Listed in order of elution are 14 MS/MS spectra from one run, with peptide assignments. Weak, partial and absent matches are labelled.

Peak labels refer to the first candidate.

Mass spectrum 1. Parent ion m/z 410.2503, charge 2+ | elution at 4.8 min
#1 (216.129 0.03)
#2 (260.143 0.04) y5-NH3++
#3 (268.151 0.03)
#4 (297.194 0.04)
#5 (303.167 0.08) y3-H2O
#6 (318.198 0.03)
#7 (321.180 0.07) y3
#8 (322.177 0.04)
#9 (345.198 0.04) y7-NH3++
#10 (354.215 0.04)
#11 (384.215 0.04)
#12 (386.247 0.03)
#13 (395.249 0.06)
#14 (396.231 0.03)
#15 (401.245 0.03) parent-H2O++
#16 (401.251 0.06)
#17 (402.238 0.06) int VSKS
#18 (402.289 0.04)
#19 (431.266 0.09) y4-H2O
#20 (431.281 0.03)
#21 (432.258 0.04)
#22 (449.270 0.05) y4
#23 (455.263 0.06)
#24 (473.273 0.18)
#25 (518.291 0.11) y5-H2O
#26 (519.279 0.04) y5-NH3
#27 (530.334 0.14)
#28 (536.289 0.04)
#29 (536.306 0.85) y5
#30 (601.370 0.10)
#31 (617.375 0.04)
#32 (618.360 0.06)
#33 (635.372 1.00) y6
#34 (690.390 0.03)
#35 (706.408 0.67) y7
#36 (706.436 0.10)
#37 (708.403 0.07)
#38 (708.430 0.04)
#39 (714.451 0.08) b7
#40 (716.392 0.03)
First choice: LAVSKSKS, 0.99
Error: -0.1 ppm; Share of listed intensity explained: 69%; Precursor neutral mass: 818.486 Da

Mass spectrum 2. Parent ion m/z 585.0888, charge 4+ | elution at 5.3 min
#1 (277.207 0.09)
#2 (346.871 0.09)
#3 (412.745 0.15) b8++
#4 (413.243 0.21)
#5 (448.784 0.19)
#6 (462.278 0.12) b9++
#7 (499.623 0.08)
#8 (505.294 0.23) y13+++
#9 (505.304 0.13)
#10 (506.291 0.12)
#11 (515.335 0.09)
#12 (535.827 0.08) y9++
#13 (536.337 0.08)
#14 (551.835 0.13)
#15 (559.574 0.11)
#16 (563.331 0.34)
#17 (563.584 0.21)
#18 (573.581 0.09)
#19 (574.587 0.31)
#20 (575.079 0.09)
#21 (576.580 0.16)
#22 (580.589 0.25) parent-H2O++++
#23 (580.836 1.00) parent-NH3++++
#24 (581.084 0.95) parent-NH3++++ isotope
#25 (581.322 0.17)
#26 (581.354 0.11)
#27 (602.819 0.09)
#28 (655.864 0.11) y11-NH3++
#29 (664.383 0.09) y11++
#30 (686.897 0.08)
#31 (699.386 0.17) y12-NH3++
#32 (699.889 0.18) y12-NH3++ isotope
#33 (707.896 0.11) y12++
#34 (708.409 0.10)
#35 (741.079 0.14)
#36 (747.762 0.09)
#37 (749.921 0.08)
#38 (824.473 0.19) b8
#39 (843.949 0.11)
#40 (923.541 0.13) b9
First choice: PKRKAAGDVSQEPKRRSARLS, 0.60 / something else, 0.40
Precursor neutral mass: 2336.326 Da

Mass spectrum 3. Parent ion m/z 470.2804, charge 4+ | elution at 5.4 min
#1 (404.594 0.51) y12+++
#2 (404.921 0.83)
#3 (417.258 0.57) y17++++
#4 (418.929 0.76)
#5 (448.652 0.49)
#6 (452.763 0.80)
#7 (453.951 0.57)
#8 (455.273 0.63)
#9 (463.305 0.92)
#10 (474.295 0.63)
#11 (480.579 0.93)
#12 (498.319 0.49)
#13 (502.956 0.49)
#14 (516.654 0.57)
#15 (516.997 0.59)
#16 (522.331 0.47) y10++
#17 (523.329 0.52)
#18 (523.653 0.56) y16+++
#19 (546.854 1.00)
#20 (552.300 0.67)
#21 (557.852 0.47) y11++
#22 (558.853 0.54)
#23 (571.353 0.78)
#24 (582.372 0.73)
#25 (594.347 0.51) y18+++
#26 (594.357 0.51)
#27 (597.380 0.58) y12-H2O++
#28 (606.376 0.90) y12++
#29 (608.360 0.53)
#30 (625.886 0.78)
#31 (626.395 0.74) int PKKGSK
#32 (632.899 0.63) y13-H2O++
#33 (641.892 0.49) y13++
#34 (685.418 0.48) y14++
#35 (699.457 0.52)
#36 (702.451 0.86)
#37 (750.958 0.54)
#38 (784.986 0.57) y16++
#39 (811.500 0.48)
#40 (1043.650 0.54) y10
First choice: PDPAKSAPAPKKGSKKAVT, 0.90
Error: +10.1 ppm; Share of listed intensity explained: 32%; Precursor neutral mass: 1877.092 Da

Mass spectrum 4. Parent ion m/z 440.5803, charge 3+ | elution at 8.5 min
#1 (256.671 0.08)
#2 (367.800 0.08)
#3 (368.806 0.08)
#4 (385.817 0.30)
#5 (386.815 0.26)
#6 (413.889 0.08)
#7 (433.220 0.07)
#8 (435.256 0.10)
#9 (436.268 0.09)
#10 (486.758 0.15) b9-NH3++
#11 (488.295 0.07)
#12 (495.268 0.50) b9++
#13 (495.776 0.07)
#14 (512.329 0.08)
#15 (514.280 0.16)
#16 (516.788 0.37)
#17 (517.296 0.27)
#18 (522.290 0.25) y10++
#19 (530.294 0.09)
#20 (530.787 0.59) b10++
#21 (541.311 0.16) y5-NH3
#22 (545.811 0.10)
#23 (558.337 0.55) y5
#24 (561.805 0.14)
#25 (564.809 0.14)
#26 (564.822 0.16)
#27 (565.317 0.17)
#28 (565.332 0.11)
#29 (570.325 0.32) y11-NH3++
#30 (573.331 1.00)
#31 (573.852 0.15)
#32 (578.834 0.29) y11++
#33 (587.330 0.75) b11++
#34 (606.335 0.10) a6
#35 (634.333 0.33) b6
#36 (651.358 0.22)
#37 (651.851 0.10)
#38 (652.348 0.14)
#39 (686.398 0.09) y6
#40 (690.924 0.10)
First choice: YLRGSGQARALQ, 0.99
Error: +6.4 ppm; Share of listed intensity explained: 46%; Precursor neutral mass: 1318.719 Da

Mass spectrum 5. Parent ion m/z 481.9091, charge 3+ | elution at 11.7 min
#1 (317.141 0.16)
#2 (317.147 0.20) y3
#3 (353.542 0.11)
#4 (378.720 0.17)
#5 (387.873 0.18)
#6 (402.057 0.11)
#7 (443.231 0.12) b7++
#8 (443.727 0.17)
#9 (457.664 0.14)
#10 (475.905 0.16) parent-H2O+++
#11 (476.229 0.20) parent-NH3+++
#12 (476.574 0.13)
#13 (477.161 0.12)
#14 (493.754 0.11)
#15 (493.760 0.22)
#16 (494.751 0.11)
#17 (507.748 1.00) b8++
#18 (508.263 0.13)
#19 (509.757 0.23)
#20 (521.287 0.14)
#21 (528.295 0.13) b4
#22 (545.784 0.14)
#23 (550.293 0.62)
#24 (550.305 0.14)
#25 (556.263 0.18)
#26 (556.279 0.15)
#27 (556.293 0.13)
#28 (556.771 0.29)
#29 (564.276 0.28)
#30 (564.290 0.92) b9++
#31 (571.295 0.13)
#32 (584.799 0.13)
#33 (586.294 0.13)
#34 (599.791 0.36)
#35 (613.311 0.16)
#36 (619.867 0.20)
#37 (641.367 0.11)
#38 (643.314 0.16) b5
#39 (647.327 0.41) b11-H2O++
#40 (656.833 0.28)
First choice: RNEKDLEEIPSN, 0.90
Error: +3.7 ppm; Share of listed intensity explained: 37%; Precursor neutral mass: 1442.705 Da

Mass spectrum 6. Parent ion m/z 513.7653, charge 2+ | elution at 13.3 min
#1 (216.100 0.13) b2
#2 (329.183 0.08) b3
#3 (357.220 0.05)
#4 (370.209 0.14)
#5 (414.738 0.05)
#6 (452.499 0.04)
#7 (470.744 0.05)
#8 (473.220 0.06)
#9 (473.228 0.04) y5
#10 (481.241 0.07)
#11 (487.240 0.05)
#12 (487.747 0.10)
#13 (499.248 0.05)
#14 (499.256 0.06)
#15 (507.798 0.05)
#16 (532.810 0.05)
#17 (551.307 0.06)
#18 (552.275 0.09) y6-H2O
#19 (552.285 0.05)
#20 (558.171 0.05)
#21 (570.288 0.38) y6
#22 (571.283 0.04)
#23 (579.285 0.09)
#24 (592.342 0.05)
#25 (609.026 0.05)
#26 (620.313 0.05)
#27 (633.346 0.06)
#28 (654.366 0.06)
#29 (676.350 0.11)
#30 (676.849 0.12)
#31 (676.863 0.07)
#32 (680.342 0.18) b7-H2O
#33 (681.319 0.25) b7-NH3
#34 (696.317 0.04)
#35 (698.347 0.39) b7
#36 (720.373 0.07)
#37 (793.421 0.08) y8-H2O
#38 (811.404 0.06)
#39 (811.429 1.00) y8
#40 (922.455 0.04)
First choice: QSIQPGSPVN, 0.95
Error: +1.8 ppm; Share of listed intensity explained: 58%; Precursor neutral mass: 1025.516 Da

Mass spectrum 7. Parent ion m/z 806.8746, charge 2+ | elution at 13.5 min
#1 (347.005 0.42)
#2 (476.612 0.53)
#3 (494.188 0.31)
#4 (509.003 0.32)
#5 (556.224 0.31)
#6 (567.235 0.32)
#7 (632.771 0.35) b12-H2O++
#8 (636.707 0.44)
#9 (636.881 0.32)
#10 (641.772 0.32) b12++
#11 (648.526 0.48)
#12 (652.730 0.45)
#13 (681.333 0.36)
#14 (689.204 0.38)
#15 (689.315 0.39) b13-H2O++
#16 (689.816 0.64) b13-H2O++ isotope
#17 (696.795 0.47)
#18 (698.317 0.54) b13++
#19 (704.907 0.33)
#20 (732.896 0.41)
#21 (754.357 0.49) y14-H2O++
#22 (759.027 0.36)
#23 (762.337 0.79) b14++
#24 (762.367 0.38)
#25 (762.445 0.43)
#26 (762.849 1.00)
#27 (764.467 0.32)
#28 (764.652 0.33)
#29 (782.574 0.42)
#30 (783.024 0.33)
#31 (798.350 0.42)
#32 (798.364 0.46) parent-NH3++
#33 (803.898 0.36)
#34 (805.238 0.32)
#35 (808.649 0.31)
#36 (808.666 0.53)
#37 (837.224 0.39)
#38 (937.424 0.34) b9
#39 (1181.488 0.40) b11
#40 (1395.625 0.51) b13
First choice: SPPKGPEEDDETIQA, 0.90
Error: +5.1 ppm; Share of listed intensity explained: 31%; Precursor neutral mass: 1611.735 Da

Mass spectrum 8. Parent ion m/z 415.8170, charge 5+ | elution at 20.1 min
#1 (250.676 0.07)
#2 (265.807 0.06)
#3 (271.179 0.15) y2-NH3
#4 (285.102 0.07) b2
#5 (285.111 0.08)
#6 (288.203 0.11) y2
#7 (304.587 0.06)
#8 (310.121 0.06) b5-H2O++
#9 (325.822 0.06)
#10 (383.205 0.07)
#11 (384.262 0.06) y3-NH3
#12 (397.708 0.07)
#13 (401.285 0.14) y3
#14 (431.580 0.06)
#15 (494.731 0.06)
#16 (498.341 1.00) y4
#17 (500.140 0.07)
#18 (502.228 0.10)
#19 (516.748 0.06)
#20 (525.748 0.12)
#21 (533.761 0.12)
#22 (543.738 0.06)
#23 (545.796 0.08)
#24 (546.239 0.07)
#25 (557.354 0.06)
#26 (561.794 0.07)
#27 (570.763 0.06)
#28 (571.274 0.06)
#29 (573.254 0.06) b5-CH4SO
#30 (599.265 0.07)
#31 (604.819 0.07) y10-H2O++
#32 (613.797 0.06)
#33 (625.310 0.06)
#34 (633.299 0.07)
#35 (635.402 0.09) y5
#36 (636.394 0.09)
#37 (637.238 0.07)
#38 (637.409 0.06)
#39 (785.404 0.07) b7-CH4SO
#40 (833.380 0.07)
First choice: M[+15.9949]HHQSVLHSGYFHPLLR, 0.90
Error: +8.0 ppm; Share of listed intensity explained: 47%; Precursor neutral mass: 2074.049 Da

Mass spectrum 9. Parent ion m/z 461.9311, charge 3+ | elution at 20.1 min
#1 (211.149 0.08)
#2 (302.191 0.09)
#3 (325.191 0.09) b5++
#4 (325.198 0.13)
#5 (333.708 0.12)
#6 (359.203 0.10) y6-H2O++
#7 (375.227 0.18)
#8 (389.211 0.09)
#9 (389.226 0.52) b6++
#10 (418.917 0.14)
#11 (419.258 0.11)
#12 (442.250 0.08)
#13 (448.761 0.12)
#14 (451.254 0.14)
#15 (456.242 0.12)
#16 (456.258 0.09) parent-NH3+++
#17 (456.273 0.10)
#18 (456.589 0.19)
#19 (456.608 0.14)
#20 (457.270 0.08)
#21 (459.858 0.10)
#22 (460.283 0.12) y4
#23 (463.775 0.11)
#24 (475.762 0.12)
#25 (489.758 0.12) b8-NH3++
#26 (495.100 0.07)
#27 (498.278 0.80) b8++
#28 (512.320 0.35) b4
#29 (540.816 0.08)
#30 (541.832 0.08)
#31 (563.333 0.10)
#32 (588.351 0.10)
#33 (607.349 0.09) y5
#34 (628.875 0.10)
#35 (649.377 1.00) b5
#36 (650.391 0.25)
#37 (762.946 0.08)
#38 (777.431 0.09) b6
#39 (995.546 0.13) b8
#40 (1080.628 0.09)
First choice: LRLEHQFALKE, 0.99
Error: +3.2 ppm; Share of listed intensity explained: 52%; Precursor neutral mass: 1382.771 Da

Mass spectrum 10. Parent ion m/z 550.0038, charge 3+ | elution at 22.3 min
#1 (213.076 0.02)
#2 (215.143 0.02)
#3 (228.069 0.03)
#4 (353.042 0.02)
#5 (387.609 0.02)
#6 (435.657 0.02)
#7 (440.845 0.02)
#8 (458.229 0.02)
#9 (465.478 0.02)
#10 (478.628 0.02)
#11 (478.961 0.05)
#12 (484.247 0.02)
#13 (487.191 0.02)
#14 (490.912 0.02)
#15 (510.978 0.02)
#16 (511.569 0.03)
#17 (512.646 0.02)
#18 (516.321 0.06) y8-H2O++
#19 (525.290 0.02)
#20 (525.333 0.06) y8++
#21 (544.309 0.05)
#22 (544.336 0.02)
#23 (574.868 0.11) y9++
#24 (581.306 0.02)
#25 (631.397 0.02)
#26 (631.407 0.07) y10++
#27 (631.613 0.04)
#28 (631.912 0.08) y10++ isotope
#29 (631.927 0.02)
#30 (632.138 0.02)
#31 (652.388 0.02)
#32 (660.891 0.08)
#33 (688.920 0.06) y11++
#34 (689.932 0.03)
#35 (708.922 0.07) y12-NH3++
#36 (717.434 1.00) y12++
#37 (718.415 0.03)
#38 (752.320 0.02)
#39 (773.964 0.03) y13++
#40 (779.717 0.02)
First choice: TLGDIVYKRVSKRI, 0.90
Error: +3.9 ppm; Share of listed intensity explained: 67%; Precursor neutral mass: 1646.990 Da

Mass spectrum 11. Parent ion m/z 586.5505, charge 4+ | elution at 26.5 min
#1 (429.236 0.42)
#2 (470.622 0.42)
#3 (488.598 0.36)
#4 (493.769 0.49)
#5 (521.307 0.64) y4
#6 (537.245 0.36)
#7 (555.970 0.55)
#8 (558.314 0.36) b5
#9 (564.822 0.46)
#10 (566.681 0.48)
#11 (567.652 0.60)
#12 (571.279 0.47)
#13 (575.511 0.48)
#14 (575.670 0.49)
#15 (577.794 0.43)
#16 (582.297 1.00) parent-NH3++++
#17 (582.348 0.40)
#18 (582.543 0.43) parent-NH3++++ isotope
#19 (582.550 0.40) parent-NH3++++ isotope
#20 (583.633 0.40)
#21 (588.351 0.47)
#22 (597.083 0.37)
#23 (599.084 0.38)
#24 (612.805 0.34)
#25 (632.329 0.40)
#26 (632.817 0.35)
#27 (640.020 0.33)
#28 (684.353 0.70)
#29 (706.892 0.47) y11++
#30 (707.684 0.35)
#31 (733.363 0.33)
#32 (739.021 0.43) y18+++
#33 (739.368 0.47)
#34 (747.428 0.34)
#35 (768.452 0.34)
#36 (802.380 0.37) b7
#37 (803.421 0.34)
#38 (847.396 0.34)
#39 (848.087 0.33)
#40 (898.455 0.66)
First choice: KPFANEDEYKKTEEIVQKF, 0.90
Error: -2.8 ppm; Share of listed intensity explained: 23%; Precursor neutral mass: 2342.173 Da

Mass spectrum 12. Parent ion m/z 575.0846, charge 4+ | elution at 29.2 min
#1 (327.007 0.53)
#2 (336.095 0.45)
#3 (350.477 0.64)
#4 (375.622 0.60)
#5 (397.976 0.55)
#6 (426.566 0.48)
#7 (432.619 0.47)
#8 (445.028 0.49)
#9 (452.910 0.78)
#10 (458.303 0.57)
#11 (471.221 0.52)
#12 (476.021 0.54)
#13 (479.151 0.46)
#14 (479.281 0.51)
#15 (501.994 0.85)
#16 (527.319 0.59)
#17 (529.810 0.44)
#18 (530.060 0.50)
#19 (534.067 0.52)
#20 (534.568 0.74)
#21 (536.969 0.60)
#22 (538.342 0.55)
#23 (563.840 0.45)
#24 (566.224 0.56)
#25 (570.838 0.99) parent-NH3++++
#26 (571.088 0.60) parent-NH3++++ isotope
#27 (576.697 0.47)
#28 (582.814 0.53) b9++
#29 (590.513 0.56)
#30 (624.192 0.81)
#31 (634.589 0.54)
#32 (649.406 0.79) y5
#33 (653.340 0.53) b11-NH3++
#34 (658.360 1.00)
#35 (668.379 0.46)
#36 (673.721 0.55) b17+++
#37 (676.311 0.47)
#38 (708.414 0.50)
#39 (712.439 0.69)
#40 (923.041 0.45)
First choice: PRPEQWKEIASVVKKKNLF, 0.60 / something else, 0.40
Precursor neutral mass: 2296.309 Da

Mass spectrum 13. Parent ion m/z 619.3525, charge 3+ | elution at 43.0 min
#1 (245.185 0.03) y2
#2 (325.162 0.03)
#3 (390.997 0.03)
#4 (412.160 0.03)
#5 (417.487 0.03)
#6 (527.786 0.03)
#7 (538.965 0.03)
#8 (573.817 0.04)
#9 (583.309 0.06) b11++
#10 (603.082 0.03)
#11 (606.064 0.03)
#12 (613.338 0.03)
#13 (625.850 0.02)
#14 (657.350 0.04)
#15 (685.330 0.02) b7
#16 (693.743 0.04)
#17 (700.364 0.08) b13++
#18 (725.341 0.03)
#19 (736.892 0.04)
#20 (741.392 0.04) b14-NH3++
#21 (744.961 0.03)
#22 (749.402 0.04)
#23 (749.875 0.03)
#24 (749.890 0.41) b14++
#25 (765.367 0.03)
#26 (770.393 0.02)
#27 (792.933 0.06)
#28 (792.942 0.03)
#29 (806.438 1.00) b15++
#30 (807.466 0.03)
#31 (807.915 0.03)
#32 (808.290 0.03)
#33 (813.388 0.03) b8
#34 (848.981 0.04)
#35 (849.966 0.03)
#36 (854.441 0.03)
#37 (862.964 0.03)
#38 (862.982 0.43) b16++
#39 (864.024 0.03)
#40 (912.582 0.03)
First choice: ETRPGSGQPVRFSVLLL, 0.90
Error: +2.2 ppm; Share of listed intensity explained: 68%; Precursor neutral mass: 1855.036 Da

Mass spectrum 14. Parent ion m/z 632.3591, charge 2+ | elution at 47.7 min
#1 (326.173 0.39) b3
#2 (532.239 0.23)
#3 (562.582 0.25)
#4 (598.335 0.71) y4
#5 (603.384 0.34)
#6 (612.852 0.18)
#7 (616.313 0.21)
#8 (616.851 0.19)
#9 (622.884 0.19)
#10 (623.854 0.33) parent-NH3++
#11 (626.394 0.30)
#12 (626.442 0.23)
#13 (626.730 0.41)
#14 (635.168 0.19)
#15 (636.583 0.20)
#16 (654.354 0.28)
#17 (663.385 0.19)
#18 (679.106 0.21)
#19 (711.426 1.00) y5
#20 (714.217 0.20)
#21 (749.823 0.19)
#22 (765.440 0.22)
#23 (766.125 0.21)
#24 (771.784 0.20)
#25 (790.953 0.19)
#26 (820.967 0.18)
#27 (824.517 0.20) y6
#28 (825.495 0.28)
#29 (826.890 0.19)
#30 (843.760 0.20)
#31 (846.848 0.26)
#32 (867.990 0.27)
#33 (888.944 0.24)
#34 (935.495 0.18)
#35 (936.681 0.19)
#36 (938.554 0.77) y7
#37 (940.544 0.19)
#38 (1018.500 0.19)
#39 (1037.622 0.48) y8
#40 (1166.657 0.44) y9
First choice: PEVNLLFYLR, 0.99
Error: +1.1 ppm; Share of listed intensity explained: 38%; Precursor neutral mass: 1262.704 Da

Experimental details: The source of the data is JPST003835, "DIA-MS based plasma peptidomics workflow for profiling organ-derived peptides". The sample analysed here came from Mus musculus. The study builds a DIA-MS peptidomics workflow for mouse plasma, using organ-derived peptides to make empirical spectral libraries. Peptide extracts from plasma and eleven organs were acquired by DDA and DIA, used to build libraries, and then applied to plasma DIA data. Sample details: material: liver; extract: endogenous peptide extract. These are peptides measured without any protease digest. Instrument for these spectra: timsTOF HT.